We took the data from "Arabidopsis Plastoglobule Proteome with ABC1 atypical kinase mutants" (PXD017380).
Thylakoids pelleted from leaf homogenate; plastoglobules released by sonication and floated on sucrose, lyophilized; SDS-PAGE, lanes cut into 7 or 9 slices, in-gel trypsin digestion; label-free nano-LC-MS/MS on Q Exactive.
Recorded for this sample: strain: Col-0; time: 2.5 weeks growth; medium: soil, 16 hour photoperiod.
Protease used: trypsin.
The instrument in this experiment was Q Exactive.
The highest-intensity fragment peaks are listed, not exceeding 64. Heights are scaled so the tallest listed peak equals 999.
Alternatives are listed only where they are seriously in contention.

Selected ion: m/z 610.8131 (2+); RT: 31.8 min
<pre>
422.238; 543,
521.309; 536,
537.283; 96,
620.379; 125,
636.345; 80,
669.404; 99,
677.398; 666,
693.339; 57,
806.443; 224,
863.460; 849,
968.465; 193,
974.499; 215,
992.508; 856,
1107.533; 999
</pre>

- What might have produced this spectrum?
  LDEGEGVVGAFK
Conf.: 0.99

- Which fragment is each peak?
  422.238 = y4, 521.309 = y5, 620.379 = y6, 677.398 = y7, 806.443 = y8, 863.460 = y9, 974.499 = y10-H2O, 992.508 = y10, 1107.533 = y11

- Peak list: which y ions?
  y4, y5, y6, y7, y8, y9, y10 and y11.